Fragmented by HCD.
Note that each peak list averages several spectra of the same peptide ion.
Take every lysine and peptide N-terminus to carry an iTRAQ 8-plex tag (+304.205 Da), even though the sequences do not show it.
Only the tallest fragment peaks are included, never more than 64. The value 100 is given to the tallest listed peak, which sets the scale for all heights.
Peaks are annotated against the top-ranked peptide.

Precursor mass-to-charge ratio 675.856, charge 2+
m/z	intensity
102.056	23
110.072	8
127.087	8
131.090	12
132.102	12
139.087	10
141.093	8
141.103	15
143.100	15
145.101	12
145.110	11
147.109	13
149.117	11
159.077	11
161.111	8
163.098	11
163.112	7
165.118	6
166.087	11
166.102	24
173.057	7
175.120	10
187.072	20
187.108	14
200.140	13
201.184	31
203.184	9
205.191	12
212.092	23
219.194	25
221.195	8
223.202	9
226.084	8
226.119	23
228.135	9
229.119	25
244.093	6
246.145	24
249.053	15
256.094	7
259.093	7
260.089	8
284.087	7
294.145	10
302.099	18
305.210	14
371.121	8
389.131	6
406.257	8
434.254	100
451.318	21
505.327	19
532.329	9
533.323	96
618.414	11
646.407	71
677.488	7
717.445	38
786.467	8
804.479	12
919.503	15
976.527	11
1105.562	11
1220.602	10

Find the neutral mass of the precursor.
From (m/z − 1.00728) × 2 we get 1349.697 Da.

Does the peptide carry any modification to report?
Yes. Modification list: deamidation on N6.

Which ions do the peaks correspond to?
102.06 [imm(E)], 132.10 [y1], 159.08 [internal-AS], 173.06 [internal-N(+0.98)G], 187.07 [internal-GE], 226.08 [internal-EN-H2O], 228.14 [y2-H2O], 229.12 [y2-NH3], 244.09 [internal-EN], 246.15 [y2], 260.09 [internal-SN(+0.98)G], 284.09 [internal-N(+0.98)GE-H2O], 302.10 [internal-N(+0.98)GE], 305.21 [tag ion], 389.13 [internal-SN(+0.98)GE], 406.26 [a1], 434.25 [b1], 505.33 [a2], 533.32 [b2], 618.41 [a3], 646.41 [b3], 717.45 [b4], 786.47 [b5-H2O], 804.48 [b5], 919.50 [b6], 976.53 [b7], 1105.56 [b8]

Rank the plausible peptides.
* EVIASN(+0.98)GENL (0.99)

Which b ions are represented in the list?
b1, b2, b3, b4, b5, b6, b7 and b8.